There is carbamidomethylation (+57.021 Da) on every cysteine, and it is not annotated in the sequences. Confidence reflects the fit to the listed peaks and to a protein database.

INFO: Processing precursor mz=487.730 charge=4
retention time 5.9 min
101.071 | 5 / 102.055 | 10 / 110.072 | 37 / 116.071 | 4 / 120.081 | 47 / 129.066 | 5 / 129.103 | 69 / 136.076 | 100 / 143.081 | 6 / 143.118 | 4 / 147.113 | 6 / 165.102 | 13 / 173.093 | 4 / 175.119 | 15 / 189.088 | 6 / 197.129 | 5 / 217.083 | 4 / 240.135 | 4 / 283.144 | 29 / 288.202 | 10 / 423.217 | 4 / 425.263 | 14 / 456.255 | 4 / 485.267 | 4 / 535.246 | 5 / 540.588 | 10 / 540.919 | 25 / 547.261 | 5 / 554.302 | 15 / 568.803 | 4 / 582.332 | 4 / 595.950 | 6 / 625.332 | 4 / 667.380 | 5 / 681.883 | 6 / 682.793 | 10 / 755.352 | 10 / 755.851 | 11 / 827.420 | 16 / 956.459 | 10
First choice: YFQKQCHECIEHIR
Posterior probability: 99%
Modifications: only the fixed ones | Elemental formula: C84H126N26O24S2 | Theoretical neutral mass: 1946.8880 Da | Explained intensity: 63% | Bond coverage: 9 of 13 | Protein: Probable serine carboxypeptidase CPVL (CPVL, Q9H3G5) | Residues: 266-279 | Species: Homo sapiens | Observed mass: 1946.891 Da
Peak labels:
- 101.071: imm. Q
- 102.055: imm. E
- 110.072: imm. H
- 120.081: imm. F
- 136.076: imm. Y
- 175.119: y1
- 283.144: a2
- 288.202: y2
- 425.263: y3
- 547.261: y8++
- 554.302: y4
- 667.380: y5
- 682.793: y10-NH3++
- 755.352: y11++
- 755.851: y11++ isotope
- 827.420: y6
- 956.459: y7

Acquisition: Species: Homo sapiens. Conditions of this sample: material: peripheral blood mononuclear cells; treatment: inflammatory stimulation plus dexamethasone; extract: cytoplasmic proteins. Proteins were digested with trypsin. Fragmentation | HCD.